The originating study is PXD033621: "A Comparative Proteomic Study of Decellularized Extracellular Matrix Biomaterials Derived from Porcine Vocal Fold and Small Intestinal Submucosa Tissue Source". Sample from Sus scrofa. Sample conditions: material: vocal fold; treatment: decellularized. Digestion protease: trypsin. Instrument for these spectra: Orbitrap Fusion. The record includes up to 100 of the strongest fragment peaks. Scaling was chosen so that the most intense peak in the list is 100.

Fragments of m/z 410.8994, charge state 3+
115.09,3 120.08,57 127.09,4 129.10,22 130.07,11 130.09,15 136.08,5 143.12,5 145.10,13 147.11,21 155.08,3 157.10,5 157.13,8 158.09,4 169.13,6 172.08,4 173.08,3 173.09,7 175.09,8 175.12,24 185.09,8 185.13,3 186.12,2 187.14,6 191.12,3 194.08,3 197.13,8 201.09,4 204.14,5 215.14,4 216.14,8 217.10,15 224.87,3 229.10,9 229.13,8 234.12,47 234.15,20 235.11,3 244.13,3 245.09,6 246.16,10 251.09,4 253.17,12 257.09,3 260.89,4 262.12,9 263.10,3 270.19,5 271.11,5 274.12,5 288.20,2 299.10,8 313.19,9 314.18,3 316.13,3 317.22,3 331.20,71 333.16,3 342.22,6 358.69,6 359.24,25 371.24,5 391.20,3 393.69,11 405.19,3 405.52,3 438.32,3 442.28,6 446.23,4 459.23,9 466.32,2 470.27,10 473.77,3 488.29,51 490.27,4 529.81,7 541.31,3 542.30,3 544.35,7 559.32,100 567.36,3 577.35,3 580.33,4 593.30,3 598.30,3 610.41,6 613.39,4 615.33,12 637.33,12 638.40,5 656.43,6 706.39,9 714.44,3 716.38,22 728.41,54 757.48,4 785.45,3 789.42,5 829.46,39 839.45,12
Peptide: ATIRPVFDPSK
Posterior probability: 99%
Alternatives: none
Theoretical neutral mass: 1229.6768 Da
Matched intensity: 30%
Order taken from the database: I3-R4, P5-V6
Identified fragments: 147.11 -> y1, 234.15 -> y2, 331.20 -> y3, 446.23 -> y4, 593.30 -> y5, 789.42 -> y7, 529.81 -> y9++, 580.33 -> y10++, 173.09 -> b2, 442.28 -> b4, 638.40 -> b6, 129.10 -> y1-H2O, 130.09 -> y1-NH3, 216.14 -> y2-H2O, 313.19 -> y3-H2O, 314.18 -> y3-NH3, 157.10 -> y3-H2O++, 155.08 -> b2-H2O, 145.10 -> a2, 610.41 -> a6, 371.24 -> internal-TIR, 459.23 -> internal-PVFD, 466.32 -> internal-IRPV, 120.08 -> immonium F